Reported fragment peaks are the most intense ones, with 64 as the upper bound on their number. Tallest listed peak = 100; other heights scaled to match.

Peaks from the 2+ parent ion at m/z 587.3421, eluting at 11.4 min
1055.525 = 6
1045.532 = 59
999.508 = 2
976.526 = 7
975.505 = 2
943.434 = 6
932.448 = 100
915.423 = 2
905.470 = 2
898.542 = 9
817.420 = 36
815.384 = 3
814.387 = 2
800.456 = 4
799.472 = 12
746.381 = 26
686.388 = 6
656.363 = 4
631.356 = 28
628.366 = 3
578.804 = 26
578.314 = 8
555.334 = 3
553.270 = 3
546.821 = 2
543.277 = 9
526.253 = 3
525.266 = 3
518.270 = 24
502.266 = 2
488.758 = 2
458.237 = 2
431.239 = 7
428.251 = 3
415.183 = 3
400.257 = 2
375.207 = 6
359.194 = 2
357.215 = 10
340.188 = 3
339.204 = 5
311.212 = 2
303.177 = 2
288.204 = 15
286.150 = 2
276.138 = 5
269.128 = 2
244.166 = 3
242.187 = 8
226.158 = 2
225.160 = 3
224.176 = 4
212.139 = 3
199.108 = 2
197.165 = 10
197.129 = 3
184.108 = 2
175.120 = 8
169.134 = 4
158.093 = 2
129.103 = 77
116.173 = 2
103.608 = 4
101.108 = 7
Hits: {"M(+15.99)KVIAINGSPK": "90%"}
PTMs: oxidation on M1 | Mass error: +9.3 ppm | Intensity explained: 22% | Bond coverage: 5 of 10 | Taxon: Methanococcus maripaludis | Order not fixed by the main ion series: M1-K2, A5-I6, N7-S9, P10-K11
Fragment annotation: 101.108 [Imm-K]; 129.103 [y1-H2O]; 212.139 [b2-CH4SO]; 226.158 [y2-H2O]; 244.166 [y2]; 276.138 [b2]; 311.212 [b3-CH4SO]; 375.207 [b3]; 502.266 [y5]; 686.388 [y7]; 799.472 [y8]; 898.542 [y9]
Likely also present: KLDADISGAQR (2+), giving 175.120 [y1]; 242.187 [b2]; 303.177 [y2]; 357.215 [b3]; 428.251 [b4]; 431.239 [y4]; 518.270 [y5]; 543.277 [b5]; 631.356 [y6]; 656.363 [b6]; 746.381 [y7]; 817.420 [y8]; 932.448 [y9]; 1045.532 [y10]

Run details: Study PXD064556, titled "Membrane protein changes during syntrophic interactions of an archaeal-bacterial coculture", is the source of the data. The study covers Nitratidesulfovibrio vulgaris str. Hildenborough and Methanococcus maripaludis S2. Conditions of this sample: material: whole cells; medium: CCMA medium, anaerobic, 37 °C; time: stationary phase. Enzyme used for proteolysis: trypsin. Recorded with HCD fragmentation (instrument: Orbitrap Exploris 480).